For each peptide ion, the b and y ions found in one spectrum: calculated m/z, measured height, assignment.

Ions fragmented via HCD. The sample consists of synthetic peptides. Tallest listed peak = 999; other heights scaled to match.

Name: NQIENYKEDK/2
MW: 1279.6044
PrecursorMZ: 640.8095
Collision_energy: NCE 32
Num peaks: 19
147.113 120 y1
243.109 999 b2
262.140 210 y2
356.193 220 b3
391.182 130 y3
398.695 10 y6++
463.217 20 y7++
485.235 30 b4
519.277 150 y4
519.759 60 y8++
583.788 50 y9++
599.278 20 b5
682.341 110 y5
762.342 30 b6
796.384 250 y6
925.426 579 y7
1019.479 40 b8
1038.510 699 y8
1134.506 30 b9

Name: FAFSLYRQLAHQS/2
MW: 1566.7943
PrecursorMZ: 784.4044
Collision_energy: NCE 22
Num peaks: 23
219.113 30 b2
234.108 110 y2
371.167 270 y3
442.204 150 y4
555.289 30 y5
563.806 10 b9++
566.297 10 b5
601.817 50 y10++
667.854 410 b11++
675.352 110 y11++
683.347 20 y6
710.870 30 y12++
729.361 10 b6
731.883 999 b12++
839.448 50 y7
885.462 20 b7
1002.512 60 y8
1013.520 30 b8
1115.596 20 y9
1126.604 120 b9
1197.641 230 b10
1202.628 20 y10
1334.700 100 b11

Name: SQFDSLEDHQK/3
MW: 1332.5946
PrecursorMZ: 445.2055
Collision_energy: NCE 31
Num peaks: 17
147.113 220 y1
206.619 50 y3++
216.098 789 b2
264.132 50 y4++
275.171 260 y2
328.654 20 y5++
385.196 140 y6++
412.230 569 y3
428.712 390 y7++
486.225 300 y8++
527.257 500 y4
559.759 190 y9++
565.225 30 b5
656.300 999 y5
769.384 340 y6
856.416 669 y7
971.443 430 y8